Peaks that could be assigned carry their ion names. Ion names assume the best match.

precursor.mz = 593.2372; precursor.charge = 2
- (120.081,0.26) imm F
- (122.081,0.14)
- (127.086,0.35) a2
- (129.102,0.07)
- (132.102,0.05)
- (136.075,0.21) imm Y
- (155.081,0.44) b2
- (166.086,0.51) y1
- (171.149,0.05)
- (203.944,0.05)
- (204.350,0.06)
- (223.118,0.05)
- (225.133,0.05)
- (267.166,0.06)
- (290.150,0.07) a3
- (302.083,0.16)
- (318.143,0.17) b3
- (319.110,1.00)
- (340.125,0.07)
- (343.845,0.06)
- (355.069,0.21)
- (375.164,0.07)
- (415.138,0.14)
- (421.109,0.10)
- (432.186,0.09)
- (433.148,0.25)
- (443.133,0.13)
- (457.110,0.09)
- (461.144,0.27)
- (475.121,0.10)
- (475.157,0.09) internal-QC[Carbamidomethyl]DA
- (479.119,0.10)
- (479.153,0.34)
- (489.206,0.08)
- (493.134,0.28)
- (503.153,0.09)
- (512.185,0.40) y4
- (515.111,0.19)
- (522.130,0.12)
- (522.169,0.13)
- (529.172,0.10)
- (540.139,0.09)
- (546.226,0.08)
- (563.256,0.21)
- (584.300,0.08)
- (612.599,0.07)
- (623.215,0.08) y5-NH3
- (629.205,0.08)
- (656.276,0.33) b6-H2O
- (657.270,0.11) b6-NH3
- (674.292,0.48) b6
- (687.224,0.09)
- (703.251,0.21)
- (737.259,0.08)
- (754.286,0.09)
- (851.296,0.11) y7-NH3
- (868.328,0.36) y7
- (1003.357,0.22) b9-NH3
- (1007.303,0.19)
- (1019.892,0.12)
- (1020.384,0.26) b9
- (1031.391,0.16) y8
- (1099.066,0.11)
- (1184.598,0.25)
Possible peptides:
1. GPYMPQC[Carbamidomethyl]DAF, highly likely
Mods: carbamidomethylation on C7; Mass error: -2.7 ppm; Explained intensity: 42%; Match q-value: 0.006; Source protein: Thyroglobulin (TG, P01266); Position in protein: 1025-1034; Species: Homo sapiens; Neutral mass: 1184.460 Da

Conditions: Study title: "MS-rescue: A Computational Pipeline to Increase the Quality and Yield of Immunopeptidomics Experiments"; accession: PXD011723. Source organism: Homo sapiens. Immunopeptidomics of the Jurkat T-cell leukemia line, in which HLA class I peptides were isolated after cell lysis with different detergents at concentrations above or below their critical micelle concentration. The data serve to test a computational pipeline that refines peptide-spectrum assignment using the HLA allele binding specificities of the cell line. Data were acquired on peptides that had not been treated with a protease. MS used: Orbitrap Fusion Lumos.